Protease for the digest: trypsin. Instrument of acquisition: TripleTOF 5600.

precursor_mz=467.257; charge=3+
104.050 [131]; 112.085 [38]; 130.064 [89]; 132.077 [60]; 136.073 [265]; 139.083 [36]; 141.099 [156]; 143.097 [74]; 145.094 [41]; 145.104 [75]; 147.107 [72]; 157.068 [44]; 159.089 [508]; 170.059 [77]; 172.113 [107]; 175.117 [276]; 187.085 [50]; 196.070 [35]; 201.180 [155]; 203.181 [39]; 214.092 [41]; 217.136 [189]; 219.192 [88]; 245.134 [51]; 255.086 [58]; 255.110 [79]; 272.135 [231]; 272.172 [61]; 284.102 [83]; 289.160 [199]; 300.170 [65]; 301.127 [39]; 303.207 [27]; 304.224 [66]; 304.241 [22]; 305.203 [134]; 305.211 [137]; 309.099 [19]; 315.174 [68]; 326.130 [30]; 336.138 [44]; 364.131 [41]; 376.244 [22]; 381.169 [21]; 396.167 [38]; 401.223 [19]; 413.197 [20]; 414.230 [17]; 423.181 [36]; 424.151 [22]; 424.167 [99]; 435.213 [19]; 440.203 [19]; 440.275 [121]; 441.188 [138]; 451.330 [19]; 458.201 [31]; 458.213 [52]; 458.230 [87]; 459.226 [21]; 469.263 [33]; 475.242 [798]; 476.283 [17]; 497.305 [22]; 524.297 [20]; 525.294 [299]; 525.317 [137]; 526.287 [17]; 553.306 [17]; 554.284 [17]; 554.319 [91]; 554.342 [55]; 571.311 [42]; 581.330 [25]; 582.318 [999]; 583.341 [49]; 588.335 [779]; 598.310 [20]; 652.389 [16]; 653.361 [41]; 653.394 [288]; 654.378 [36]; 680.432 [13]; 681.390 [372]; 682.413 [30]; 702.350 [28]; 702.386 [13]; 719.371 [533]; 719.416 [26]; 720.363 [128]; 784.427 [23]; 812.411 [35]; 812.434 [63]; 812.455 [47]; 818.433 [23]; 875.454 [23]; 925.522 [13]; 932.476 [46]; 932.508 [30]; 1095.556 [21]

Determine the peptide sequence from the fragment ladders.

Given a precursor m/z of 467.257 and a charge of 3+, the neutral mass equals 1398.749 Da.

y-ion ladder, read starting at the C-terminus, from H2O plus a proton (19.018):
y1 175.117: +156.099 = R
y2 289.160: +114.043 = N
y3 475.242: +186.082 = W
y4 588.335: +113.093 = L/I
y5 719.371: +131.036 = M
y6 818.433: +99.062 = V
y7 875.454: +57.021 = G
y8 932.476: +57.022 = G
MH+ - last y ion: 467.28 = Y with the terminal +304.21

b series, reading in from the N-terminus, initial value a proton (1.007):
b2 525.294: +524.287 = possibly G + Y, after taking off the terminal +304.21 (order not shown)
b3 582.318: +57.024 = G
b4 681.390: +99.072 = V
b5 812.434: +131.044 = M
b6 925.522: +113.088 = L/I
From the last b ion to the whole peptide (MH+ - H2O): 456.22 = a gap, not read here

The peptide that matches is [iTRAQ8plex]-YGGVMLWNR, with a calculated mass of 1398.738 Da. The masses do not tell L from I, so that choice is not read from the ladders.

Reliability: 0.99
Fragment annotation:
175.117 y1
289.160 y2
475.242 y3
588.335 y4
719.371 y5
818.433 y6
875.454 y7
932.476 y8
525.294 b2
582.318 b3
681.390 b4
812.434 b5
925.522 b6
272.135 y2-NH3
458.213 y3-NH3
702.350 y5-NH3
458.230 y8-NH3²⁺
440.275 a1
497.305 a2
554.319 a3
653.394 a4
784.427 a5
300.170 int. LW
301.127 int. WN
401.223 int. GVML
104.050 immonium M
136.073 immonium Y
159.089 immonium W
305.211 cleaved tag